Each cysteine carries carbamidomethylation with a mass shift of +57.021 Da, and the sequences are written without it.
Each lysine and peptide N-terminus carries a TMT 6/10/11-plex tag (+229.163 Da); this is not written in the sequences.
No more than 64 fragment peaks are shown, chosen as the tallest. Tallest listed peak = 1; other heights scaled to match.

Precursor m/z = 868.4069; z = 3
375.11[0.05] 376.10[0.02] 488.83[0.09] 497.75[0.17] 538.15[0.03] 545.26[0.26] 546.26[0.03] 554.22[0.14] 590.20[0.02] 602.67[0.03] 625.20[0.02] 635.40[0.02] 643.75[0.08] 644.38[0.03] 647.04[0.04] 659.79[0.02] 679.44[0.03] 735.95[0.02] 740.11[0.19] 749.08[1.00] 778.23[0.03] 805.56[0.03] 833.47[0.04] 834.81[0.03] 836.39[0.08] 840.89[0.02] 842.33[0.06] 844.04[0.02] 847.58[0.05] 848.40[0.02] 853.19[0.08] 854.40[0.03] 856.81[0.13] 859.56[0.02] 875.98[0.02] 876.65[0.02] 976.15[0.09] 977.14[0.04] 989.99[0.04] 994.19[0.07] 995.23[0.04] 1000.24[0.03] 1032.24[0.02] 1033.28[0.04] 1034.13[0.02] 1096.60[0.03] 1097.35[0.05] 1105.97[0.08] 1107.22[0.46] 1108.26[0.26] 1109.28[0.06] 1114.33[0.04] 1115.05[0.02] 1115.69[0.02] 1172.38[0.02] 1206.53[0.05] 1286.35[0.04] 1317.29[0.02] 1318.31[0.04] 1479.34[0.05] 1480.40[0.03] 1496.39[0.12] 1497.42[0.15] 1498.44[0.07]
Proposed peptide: EACGMDTLPLN[+0.9840]GNFNNSYSLR [60%]; alternatively EACGMDTLPLNGN[+0.9840]FNNSYSLR [30%]; alternatively EACGMDTLPLNGNFNN[+0.9840]SYSLR [5%]
Localization is not certain.
Protein match: Adhesion G protein-coupled receptor L1 (Adgrl1, Q80TR1) | Protein positions: 1229-1249 | Observed mass: 2602.199 Da
Peaks accounted for under the best match:
y3 +SLR	375.11
y4 +Y	538.15
y5 +S	625.20
y7 +NN	853.19
y8 +F	1000.24
y9 +N	1114.33
y11 +N[+0.9840]G	1286.35
y11++	643.75
y13 +PL	1496.39
y13++	749.08
b3 +EAC	590.20
b4 +G	647.04
b5 +M	778.23
b7 +DT	994.19
b7++	497.75
b8 +L	1107.22
b8++	554.22
b16++	989.99
b17++ +S	1033.28
y9-NH3	1097.35
b7-H2O	976.15
y13-NH3++ or y13-H2O++	740.11
b7-H2O iso1	977.14
b7 iso1	995.23
b8 iso1	1108.26

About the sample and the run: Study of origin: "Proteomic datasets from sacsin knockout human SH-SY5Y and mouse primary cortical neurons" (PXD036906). This sample is of Mus musculus origin. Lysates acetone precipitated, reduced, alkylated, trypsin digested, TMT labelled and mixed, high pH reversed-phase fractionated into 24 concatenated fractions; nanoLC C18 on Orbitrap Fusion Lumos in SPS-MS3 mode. Digestion was done with trypsin. The technique used to fragment the peptides was CID. Low-resolution MS/MS; allow 0.5 m/z on fragment masses.